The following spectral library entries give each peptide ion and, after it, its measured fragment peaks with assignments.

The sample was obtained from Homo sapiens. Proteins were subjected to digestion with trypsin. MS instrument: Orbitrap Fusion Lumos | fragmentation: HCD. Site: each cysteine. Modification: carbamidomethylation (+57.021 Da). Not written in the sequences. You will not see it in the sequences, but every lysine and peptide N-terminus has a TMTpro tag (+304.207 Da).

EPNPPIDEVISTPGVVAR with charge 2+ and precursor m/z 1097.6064
```text
138.055 / 81
149.441 / 56
149.451 / 69
149.461 / 62
149.466 / 65
149.471 / 55
149.476 / 87
149.481 / 66
149.485 / 116
149.491 / 88
149.495 / 116
149.500 / 109
149.505 / 125
149.510 / 221
149.515 / 211
149.520 / 390
149.525 / 313
149.530 / 481
149.535 / 999
149.541 / 839
149.546 / 336
149.551 / 402
149.556 / 324
149.561 / 212
149.566 / 207
149.571 / 89
149.576 / 139
149.581 / 91
149.586 / 107
149.591 / 100
149.596 / 69
149.601 / 92
149.610 / 78
149.620 / 65
149.625 / 53
149.635 / 53
149.645 / 52
175.118 / 90 <y1+>
178.407 / 740
178.421 / 53
305.214 / 92 <cleaved tag>
406.262 / 128 <a1+>
434.257 / 758 <b1+>
463.168 / 62
598.366 / 90 <y6+>
639.329 / 60
645.353 / 272 <b3+>
675.350 / 59
775.432 / 83 <y15++>
775.933 / 354
786.446 / 56 <y8+>
899.531 / 67 <y9+>
998.598 / 53 <y10+>
1014.488 / 80
1089.594 / 98
1127.641 / 133 <y11+>
1128.642 / 180 <y11+ 13C>
1242.670 / 59 <y12+>
1243.671 / 86 <y12+ 13C>
1453.806 / 118
1549.857 / 116 <y15+>
1550.861 / 332
1760.951 / 69 <y17+>
1761.955 / 418
```
How sure: 99%

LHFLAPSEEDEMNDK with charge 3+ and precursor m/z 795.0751
```text
110.071 / 119 <imm. H>
120.081 / 291 <imm. F>
157.097 / 54 <int PS-CO>
167.081 / 56 <int PS-H2O>
178.408 / 457
185.092 / 55 <int PS>
217.081 / 49 <int SE>
230.170 / 86
245.076 / 46 <int ED>
264.185 / 83
278.182 / 589 <b2++>
296.124 / 122 <int PSE-H2O>
305.214 / 149 <cleaved tag>
314.134 / 128 <int PSE>
337.719 / 75
351.716 / 847 <b3++>
356.108 / 67 <int EED-H2O>
374.119 / 42 <int EED>
388.288 / 143
390.303 / 79 <a1+>
394.261 / 161
408.258 / 418 <b4++>
418.298 / 474 <b1+>
443.177 / 180 <int PSEE>
443.777 / 423 <b5++>
451.320 / 554 <y1+>
469.256 / 44 <int HFLA>
526.814 / 54 <b7-H2O++>
527.363 / 89 <a2+>
540.193 / 66
548.373 / 42
554.355 / 47
555.357 / 807 <b2+>
558.204 / 310 <int PSEED>
566.347 / 379 <y2+>
600.341 / 53 <b8++>
629.241 / 70
659.251 / 46
663.364 / 88 <y3-NH3+>
664.862 / 60 <b9++>
669.236 / 49
674.431 / 145 <a3+>
680.390 / 644 <y3+>
687.247 / 129 <int PSEEDE>
702.426 / 547 <b3+>
722.376 / 247 <b10++>
740.333 / 49 <y10-H2O++>
749.338 / 98 <y10++>
786.897 / 152 <b11++>
787.515 / 118 <a4+>
811.430 / 372 <y4+>
815.510 / 762 <b4+>
858.552 / 80 <a5+>
885.545 / 52
886.547 / 999 <b5+>
922.462 / 76 <y5-H2O+>
940.473 / 200 <y5+>
1055.500 / 213 <y6+>
1184.542 / 113 <y7+>
1313.585 / 56 <y8+>
1400.618 / 85 <y9+>
1480.647 / 48 <y10-NH3+>
1497.670 / 186 <y10+>
1568.705 / 42 <y11+>
```
How sure: 99%

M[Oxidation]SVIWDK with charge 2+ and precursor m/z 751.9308
```text
178.406 / 198
178.412 / 31
230.170 / 73
232.177 / 21
233.180 / 37
276.216 / 32
305.214 / 61 <cleaved tag>
360.256 / 12
388.252 / 45
388.288 / 20
421.274 / 18
451.320 / 236 <y1+>
452.250 / 42 <b1+>
468.278 / 15
475.284 / 34 <b2-CH4SO+>
520.342 / 16
539.282 / 35 <b2+>
546.358 / 35
556.342 / 13
566.347 / 102 <y2+>
574.352 / 104 <b3-CH4SO+>
610.356 / 32 <a3+>
638.351 / 75 <b3+>
659.440 / 16
687.436 / 145 <b4-CH4SO+>
697.918 / 19
710.927 / 16
719.931 / 999 <precursor-CH4SO++>
742.929 / 14 <precursor-H2O++>
744.419 / 31
819.506 / 13
845.521 / 20
865.510 / 132 <y4+>
873.516 / 44 <b5-CH4SO+>
937.515 / 18 <b5+>
964.579 / 58 <y5+>
988.542 / 144 <b6-CH4SO+>
1006.555 / 20
1051.610 / 76 <y6+>
1052.541 / 47 <b6+>
1059.580 / 28
1134.647 / 41
1206.685 / 22
1209.691 / 33
1260.701 / 17
1265.719 / 15
1273.693 / 12
1276.727 / 37
1277.721 / 163
1278.719 / 192
1281.729 / 120
1283.736 / 156
1340.729 / 16
1341.720 / 47
1342.723 / 64
1345.728 / 38
1347.739 / 51
```
How sure: 98%